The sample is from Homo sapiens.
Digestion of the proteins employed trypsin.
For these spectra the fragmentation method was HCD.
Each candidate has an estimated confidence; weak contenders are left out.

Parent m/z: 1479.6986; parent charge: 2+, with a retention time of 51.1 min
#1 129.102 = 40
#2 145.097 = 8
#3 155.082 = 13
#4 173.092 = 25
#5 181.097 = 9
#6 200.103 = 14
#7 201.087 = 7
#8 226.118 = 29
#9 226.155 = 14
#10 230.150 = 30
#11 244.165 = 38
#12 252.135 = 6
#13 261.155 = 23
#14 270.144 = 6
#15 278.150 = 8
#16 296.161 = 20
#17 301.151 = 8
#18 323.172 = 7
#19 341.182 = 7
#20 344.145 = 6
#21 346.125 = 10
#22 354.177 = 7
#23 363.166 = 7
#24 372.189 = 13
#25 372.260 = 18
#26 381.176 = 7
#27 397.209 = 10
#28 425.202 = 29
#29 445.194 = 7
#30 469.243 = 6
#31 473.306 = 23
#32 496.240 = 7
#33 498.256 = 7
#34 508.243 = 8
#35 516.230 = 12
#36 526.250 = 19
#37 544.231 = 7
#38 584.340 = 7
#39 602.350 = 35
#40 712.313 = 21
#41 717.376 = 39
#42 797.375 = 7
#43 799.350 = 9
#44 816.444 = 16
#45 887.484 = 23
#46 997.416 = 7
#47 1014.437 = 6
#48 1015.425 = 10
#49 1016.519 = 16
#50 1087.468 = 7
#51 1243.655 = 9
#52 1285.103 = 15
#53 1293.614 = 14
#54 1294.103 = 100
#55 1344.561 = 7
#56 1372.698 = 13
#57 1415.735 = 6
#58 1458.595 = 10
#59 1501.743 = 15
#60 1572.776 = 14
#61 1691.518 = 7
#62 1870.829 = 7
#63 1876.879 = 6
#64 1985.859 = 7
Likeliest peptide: ATAQPPTETGESSQAEENIEAVDETKPK isolated at M+1
Probability correct: 80%
Not ruled out: ATAQPPTETGESSQ(+0.98)AEENIEAVDETKPK, 10%
The 1 Da shift has two readings: isotope or deamidation.
From protein: Neuromodulin (GAP43, P17677)
Organism: Homo sapiens
Precursor neutral mass: 2957.383 Da (M+1 peak)
Annotated peaks (best match): 244.17 = y2+ | 372.26 = y3+ | 473.31 = y4+ | 602.35 = y5+ | 717.38 = y6+ | 816.44 = y7+ | 887.48 = y8+ | 1016.52 = y9+ | 1243.66 = y11+ | 1372.70 = y12+ | 1501.74 = y13+ | 1572.78 = y14+ | 1293.61 = y24++ | 173.09 = b2+ | 372.19 = b4+ | 469.24 = b5+ | 129.10 = y1-H2O+ | 226.16 = y2-H2O+ | 584.34 = y5-H2O+ | 1285.10 = y24-NH3++ | 155.08 = b2-H2O+ | 226.12 = b3-H2O+ | 354.18 = b4-H2O+ | 145.10 = a2+ | 200.10 = AQ internal | 201.09 = AE internal | 230.15 = TK internal | 278.15 = PPT-H2O internal | 296.16 = PPT internal | 301.15 = TAQ internal | 323.17 = QPP internal | 344.15 = VDE internal | 346.13 = DET internal | 425.20 = PPTE internal | 445.19 = VDET internal | 526.25 = PPTET internal